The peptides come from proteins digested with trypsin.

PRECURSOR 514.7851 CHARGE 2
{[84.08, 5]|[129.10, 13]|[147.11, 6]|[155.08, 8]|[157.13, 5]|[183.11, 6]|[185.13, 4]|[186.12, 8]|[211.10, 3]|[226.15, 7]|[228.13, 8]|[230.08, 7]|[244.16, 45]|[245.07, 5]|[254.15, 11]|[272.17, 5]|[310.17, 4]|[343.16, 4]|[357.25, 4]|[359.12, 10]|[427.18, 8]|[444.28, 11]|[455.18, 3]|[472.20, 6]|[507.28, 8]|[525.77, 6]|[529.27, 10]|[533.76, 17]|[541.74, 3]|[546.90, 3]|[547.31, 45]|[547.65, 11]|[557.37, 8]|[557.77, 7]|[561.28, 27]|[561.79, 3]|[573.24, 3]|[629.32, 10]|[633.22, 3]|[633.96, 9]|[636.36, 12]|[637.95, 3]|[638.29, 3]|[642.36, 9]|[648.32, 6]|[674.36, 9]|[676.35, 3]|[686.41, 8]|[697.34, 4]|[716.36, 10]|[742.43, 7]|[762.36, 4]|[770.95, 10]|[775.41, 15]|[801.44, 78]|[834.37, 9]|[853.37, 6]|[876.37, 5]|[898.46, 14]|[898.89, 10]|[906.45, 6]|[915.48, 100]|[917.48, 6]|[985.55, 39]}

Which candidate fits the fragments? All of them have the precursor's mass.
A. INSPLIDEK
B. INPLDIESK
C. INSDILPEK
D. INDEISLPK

It is D, INDEISLPK. Matched b and y ions by option: 3 for A, 3 for B, 3 for C and 10 for D.

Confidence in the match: 0.99
Matched peaks: y8 915.48, y7 801.44, y2 244.16, y8-NH3 898.46, y4 444.28, int. NDE 359.12, y5 557.37, y6 686.41, b2 228.13, b4 472.20, y3 357.25, b3 343.16, b4-NH3 455.18